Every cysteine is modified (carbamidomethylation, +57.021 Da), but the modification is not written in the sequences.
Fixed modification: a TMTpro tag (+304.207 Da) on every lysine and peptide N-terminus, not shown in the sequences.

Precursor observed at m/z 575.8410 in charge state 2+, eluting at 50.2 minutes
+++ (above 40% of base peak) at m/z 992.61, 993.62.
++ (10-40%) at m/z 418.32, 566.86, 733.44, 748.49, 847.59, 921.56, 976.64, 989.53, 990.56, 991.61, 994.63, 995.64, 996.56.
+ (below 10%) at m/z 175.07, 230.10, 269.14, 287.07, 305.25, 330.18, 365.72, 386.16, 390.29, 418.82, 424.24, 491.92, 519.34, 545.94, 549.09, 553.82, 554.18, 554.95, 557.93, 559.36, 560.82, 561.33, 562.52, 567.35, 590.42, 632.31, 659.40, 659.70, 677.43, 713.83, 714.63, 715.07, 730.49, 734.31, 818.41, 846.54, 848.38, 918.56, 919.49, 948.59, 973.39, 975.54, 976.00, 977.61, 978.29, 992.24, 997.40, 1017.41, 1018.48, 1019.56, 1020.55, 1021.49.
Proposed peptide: ITASAVER
Reliability: firm
Modifications: only the fixed ones
Precursor error: -0.3 ppm
Backbone bonds with an ion: 7 of 7
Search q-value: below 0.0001
Protein match: Universal stress protein family (KY5_7544c, A0A291QLY5)
Position in protein: 65-72
Taxon: Streptomyces formicae
Precursor neutral mass: 1149.667 Da
Assigned peaks: 175.07 y1 | 632.31 y6 | 733.44 y7 | 418.32 b1 | 519.34 b2 | 590.42 b3 | 677.43 b4 | 748.49 b5 | 847.59 b6 | 976.64 b7 | 287.07 y2-NH3 | 386.16 y3-NH3 | 659.40 b4-H2O | 730.49 b5-H2O | 390.29 a1 | 566.86 parent-H2O 2+ | 734.31 y7 13C | 977.61 b7 13C

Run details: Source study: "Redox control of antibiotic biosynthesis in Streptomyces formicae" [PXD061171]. The sample derives from Streptomyces formicae. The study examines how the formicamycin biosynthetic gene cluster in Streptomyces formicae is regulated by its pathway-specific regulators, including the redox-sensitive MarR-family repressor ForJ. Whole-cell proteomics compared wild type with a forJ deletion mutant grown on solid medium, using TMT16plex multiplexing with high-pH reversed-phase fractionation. Sample details: material: whole-cell biomass; medium: SFM agar; time: 5 days growth. Protein cleavage by trypsin. Tandem mass spectra were obtained on Orbitrap Eclipse by means of CID fragmentation. MS2 resolution: low (0.5 m/z tolerance).